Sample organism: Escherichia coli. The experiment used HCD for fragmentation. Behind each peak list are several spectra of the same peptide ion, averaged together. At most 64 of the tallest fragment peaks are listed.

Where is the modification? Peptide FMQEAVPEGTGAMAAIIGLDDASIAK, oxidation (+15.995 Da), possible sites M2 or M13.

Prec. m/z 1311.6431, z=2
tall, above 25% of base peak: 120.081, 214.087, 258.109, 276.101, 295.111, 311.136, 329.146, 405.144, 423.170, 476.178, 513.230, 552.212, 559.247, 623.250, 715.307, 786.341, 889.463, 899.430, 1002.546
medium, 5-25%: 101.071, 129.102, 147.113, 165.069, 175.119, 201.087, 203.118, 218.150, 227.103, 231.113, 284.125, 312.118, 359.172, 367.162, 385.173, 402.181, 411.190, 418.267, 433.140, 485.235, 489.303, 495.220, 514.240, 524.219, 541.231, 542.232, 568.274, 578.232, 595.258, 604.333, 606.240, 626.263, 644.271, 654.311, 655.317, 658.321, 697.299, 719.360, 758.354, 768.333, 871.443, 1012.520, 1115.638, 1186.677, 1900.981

Take b2 at 295.111, b3 at 423.170 and b4 at 552.212: this evidence fits M2 and not M13. The site is M2, and the peptide is written FM[+15.9949]QEAVPEGTGAMAAIIGLDDASIAK.

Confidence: secure
Fragment assignments: 101.071 [Imm-Q], 120.081 [Imm-F], 129.102 [y1-H2O], 147.113 [y1], 218.150 [y2], 231.113 [b2-CH4SO], 284.125 [int. PEG], 295.111 [b2], 311.136 [int. QEA-H2O], 329.146 [int. QEA], 359.172 [b3-CH4SO], 385.173 [int. PEGT], 405.144 [int. M[+15.9949]QE], 418.267 [y4], 423.170 [b3], 476.178 [int. M[+15.9949]QEA], 489.303 [y5], 513.230 [int. PEGTGA], 514.240 [int. PEGTGA M+1], 524.219 [a4], 552.212 [b4], 559.247 [b5-CH4SO], 595.258 [a5], 604.333 [y6], 623.250 [b5], 658.321 [b6-CH4SO], 719.360 [y7], 889.463 [y9], 1002.546 [y10], 1115.638 [y11], 1186.677 [y12], 1900.981 [y20]